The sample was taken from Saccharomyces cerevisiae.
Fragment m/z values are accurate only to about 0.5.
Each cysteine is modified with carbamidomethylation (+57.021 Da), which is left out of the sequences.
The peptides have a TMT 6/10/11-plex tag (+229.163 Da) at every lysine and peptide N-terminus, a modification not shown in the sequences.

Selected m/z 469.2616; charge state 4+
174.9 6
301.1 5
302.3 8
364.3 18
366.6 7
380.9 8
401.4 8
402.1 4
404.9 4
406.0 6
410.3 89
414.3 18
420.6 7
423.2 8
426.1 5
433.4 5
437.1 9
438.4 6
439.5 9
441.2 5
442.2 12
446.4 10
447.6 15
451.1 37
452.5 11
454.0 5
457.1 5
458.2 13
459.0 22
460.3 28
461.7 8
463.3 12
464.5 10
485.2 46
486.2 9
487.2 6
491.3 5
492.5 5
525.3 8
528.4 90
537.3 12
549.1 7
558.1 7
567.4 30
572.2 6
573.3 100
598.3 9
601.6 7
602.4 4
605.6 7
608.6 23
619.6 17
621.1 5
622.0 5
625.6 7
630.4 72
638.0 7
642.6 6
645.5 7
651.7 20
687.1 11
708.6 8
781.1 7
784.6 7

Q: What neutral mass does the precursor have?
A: 1873.017 Da, obtained as 4 × (m/z − 1.00728).

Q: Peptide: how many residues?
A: It has 14 residues.

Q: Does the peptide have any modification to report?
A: Nope.

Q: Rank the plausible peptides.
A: AIALGERDCSLQRR
Reliability: firm, 99%

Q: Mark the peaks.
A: 572.2 [y4] | 410.3 [y6(2+)] | 364.3 [y8(3+)] | 301.1 [b1] | 414.3 [b2] | 485.2 [b3] | 598.3 [b4] | 528.4 [b8(2+)] | 608.6 [b9(2+)] | 651.7 [b10(2+)] | 567.4 [b13(3+)] | 441.2 [y3-H2O] | 442.2 [y3-NH3] | 486.2 [b3 isotope]

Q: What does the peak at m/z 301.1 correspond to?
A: mz=301.1; ion=b1; description=the first residue (A), charge 1+

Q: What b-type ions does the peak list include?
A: b1, b2, b3, b4, b8, b9, b10 and b13.

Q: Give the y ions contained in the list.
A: y4, y6 and y8.